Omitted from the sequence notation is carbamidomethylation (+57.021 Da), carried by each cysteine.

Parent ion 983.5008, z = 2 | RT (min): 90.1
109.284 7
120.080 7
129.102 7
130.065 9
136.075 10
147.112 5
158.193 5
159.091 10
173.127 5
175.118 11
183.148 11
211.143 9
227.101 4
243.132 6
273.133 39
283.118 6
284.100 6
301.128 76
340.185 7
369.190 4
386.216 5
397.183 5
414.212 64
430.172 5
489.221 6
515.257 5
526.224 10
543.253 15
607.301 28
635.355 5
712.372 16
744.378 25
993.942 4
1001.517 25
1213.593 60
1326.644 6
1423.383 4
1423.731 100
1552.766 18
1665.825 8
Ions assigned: 1423.731 y13, 301.128 b2, 414.212 b3, 1213.593 y11, 273.133 a2, 607.301 y11^2+, 1001.517 y9, 744.378 y6, 1552.766 y14, 712.372 y13^2+, 543.253 b4, 175.118 y1, 183.148 internal PL-CO, 526.224 b4-NH3, 159.091 imm(W), 211.143 internal PL, 340.185 internal LEP, 284.100 b2-NH3, 243.132 internal LE, 283.118 b2-H2O, 515.257 a4, 386.216 a3, 397.183 b3-NH3, 227.101 internal EP
Peptide call: NWLEPLPDGSLPNMNIR
Assignment confidence: probable, 90%
Modified residues: none; Molecular formula: C87H136N24O26S; Backbone bonds with an ion: 7 of 16; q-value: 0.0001; From protein: TFIIS N-terminal domain-containing protein (AXG93_1976s1110, A0A176VEA1); Location: 291-307; Observed mass: 1964.987 Da

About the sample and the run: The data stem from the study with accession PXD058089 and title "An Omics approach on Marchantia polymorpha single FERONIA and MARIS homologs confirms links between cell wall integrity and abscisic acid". Material from Marchantia polymorpha was analysed. Sample conditions: run type: fraction series; material: thallus with rhizoids; pooled conditions: Tak-1, Tak-2, Mpfer-1, Mpmri-1; extract: strong cation exchange fractionation; fraction: SCX fraction 8. The enzyme used for digestion was trypsin. Fragmentation: HCD; instrument: Q Exactive Plus.